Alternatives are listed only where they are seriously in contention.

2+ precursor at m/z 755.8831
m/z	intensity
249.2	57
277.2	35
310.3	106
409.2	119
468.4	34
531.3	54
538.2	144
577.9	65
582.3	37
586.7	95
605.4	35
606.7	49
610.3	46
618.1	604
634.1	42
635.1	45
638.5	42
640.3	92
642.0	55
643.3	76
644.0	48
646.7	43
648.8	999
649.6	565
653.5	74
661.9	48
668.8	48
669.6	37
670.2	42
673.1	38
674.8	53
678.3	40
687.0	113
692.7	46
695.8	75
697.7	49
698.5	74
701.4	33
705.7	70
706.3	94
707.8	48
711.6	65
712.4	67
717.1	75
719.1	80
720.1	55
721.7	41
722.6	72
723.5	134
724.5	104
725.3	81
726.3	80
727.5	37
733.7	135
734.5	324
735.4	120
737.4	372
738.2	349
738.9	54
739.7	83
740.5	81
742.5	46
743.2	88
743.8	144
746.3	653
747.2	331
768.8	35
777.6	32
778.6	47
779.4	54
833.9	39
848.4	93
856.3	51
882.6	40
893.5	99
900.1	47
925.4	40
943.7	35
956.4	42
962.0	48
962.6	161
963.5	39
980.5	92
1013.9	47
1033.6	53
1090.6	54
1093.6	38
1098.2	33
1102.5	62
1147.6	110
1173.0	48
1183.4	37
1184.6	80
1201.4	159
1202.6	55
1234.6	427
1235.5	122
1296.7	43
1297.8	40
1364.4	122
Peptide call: YISGGANNPVEVYK
Conf.: near certain, 99%
Other contenders: none in contention
Calculated monoisotopic mass: 1509.7464 Da; Bonds covered: 11 of 13; Order not fixed by the main ion series: Y1-I2, P9-V10
Peak assignments:
m/z 249.2: a2
m/z 277.2: b2
m/z 310.3: y2
m/z 409.2: y3
m/z 531.3: b6-H2O
m/z 538.2: y4
m/z 618.1: y12(2+)
m/z 734.5: y6
m/z 735.4: y6 isotope
m/z 848.4: y7
m/z 856.3: b9-H2O
m/z 956.4: b10-NH3
m/z 962.6: y8
m/z 963.5: y8 isotope
m/z 1033.6: y9
m/z 1090.6: y10
m/z 1102.5: b11
m/z 1147.6: y11
m/z 1183.4: b12-H2O
m/z 1184.6: b12-NH3
m/z 1201.4: b12
m/z 1202.6: b12 isotope
m/z 1234.6: y12
m/z 1235.5: y12 isotope
m/z 1364.4: b13

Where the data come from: The study covers Bathymodiolus thermophilus and Bathymodiolus azoricus. The sample: material: gill tissue. The protease here was trypsin. Fragments were measured at unit resolution, so match them within 0.5 m/z.